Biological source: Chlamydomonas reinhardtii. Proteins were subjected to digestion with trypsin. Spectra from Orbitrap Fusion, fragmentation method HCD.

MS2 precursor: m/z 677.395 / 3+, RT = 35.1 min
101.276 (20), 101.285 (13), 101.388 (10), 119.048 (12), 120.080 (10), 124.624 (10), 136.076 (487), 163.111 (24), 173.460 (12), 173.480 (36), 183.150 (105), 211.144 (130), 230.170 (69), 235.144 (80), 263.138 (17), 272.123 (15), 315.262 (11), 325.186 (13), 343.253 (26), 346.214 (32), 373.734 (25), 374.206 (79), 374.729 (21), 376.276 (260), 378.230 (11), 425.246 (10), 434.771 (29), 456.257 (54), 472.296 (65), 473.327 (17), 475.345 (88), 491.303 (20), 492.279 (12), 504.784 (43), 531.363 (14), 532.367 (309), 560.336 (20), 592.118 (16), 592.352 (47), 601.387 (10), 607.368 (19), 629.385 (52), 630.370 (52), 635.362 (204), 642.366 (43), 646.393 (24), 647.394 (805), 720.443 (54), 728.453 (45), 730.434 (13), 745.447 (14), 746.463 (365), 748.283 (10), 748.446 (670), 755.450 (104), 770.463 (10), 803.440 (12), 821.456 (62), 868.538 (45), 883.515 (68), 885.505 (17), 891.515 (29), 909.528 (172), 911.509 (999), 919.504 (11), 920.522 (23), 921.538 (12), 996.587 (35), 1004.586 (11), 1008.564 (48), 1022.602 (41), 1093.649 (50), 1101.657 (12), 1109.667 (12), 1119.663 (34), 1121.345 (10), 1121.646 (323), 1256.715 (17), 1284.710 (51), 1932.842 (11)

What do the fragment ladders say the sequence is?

Given a precursor m/z of 677.395 and a charge of 3+, the neutral mass equals 2029.163 Da.

With water plus a proton (19.018) as the starting point, the y ladder from the C-terminus reads:
y1 376.276: +357.258 = K(+229.16)
y2 475.345: +99.069 = V
y3 532.367: +57.022 = G
y4 647.394: +115.027 = D
y5 746.463: +99.069 = V
y6 909.528: +163.065 = Y
y7 1022.602: +113.074 = L/I
y8 1119.663: +97.061 = P
The gap from the last y ion to the whole peptide (MH+) is 910.51, which corresponds to an unassigned stretch

In the b series, reading runs from the N-terminus and begins at a proton (1.007):
b1 343.253: +342.246 = L/I with the terminal +229.16
b2 472.296: +129.043 = E
b3 635.362: +163.066 = Y
b4 748.446: +113.084 = L/I
b5 911.509: +163.063 = Y
b6 1008.564: +97.055 = P
b7 1121.646: +113.082 = L/I
b8 1284.710: +163.064 = Y

With a calculated mass of 2029.154 Da, [TMT6plex]-LEYLYPLYVDGVK[TMT6plex] is the matched peptide. The masses do not tell L from I, so that choice is not read from the ladders.

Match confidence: near certain, 99%
Annotation: y1 at 376.276; y2 at 475.345; y3 at 532.367; y4 at 647.394; y5 at 746.463; y5^2 at 373.734; y6 at 909.528; y7 at 1022.602; y8 at 1119.663; y8^2 at 560.336; b1 at 343.253; b2 at 472.296; b3 at 635.362; b4 at 748.446; b5 at 911.509; b6 at 1008.564; b7 at 1121.646; b8 at 1284.710; y4-H2O at 629.385; y4-NH3 at 630.370; y5-H2O at 728.453; y6-H2O at 891.515; y8-H2O at 1101.657; b4-H2O at 730.434; a1 at 315.262; a3 at 607.368; a5 at 883.515; a7 at 1093.649; a8 at 1256.715; PL-CO internal at 183.150; PL internal at 211.144; YV-CO internal at 235.144; YV internal at 263.138; VDG internal at 272.123; LYP internal at 374.206; Imm-Y at 136.076; intact tag at 230.170